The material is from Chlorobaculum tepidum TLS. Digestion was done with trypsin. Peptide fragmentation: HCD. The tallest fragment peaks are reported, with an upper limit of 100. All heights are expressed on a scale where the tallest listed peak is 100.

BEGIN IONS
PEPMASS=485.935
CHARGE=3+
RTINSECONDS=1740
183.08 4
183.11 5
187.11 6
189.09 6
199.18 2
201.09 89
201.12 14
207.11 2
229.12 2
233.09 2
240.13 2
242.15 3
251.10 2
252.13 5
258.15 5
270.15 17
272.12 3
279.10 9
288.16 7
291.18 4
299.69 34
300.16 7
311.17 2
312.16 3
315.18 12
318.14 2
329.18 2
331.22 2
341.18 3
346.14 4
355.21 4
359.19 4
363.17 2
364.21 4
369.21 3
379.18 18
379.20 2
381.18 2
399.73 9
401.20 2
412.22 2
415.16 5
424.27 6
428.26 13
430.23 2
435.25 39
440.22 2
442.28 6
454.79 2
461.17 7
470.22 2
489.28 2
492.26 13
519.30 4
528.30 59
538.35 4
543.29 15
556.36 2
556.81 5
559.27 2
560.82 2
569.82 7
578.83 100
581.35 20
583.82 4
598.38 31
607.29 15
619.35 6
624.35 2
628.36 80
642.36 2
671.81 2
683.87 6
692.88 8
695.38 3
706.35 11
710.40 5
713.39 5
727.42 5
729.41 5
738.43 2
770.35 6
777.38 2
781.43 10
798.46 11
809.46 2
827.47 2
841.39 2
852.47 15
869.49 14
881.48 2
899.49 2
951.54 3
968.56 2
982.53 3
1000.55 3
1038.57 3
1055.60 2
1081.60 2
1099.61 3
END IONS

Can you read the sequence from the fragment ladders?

The 3+ precursor ion, m/z 485.935, has neutral mass 1454.783 Da.

The y ions, taken from the C-terminus, build up from water plus a proton (19.018):
y2 331.22: +312.20 = maybe R + R
y(n) 598.38: +267.16 = an open gap
y(n) 727.42: +129.04 = E
y(n) 798.46: +71.04 = A
y(n) 869.49: +71.03 = A
y(n) 968.56: +99.07 = V
y(n) 1055.60: +87.04 = S
End of the y ladder to MH+: 400.19 = an open gap

b series, N-terminal end first, starting from the mass of a proton (1.007):
b2 201.09: +200.08 = possibly A + E (order not shown)
b3 300.16: +99.07 = V
b4 401.20: +101.04 = T

Combined: <200.08>VTSVAAE<267.16><312.20>. These steps give only the mass of each gap.

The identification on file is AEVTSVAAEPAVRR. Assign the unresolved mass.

200.08 Da is AE, whose residues add up to 200.080.
267.16 Da is PAV, whose residues add up to 267.158.
312.20 Da is RR, whose residues add up to 312.202.
The whole peptide comes to 1454.784 Da, against 1454.783 measured.

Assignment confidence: 0.99
Labelled peaks: 331.22 is y2, 598.38 is y5, 299.69 is y5²⁺, 727.42 is y6, 364.21 is y6²⁺, 798.46 is y7, 399.73 is y7²⁺, 869.49 is y8, 435.25 is y8²⁺, 968.56 is y9, 1055.60 is y10, 528.30 is y10²⁺, 578.83 is y11²⁺, 628.36 is y12²⁺, 692.88 is y13²⁺, 201.09 is b2, 300.16 is b3, 401.20 is b4, 581.35 is y5-NH3, 291.18 is y5-NH3²⁺, 710.40 is y6-NH3, 355.21 is y6-H2O²⁺, 781.43 is y7-NH3, 852.47 is y8-NH3, 951.54 is y9-NH3, 1038.57 is y10-NH3, 519.30 is y10-H2O²⁺, 569.82 is y11-H2O²⁺, 619.35 is y12-H2O²⁺, 683.87 is y13-H2O²⁺, 183.08 is b2-H2O, 470.22 is b5-H2O, 183.11 is int VT-H2O, 187.11 is int SV, 189.09 is int TS, 201.12 is int VT, 229.12 is int EV, 240.13 is int SVA-H2O, 242.15 is int VAA, 258.15 is int SVA, 270.15 is int VTS-H2O, 272.12 is int AAE, 288.16 is int VTS, 329.18 is int SVAA, 359.19 is int TSVA, 424.27 is int PAVR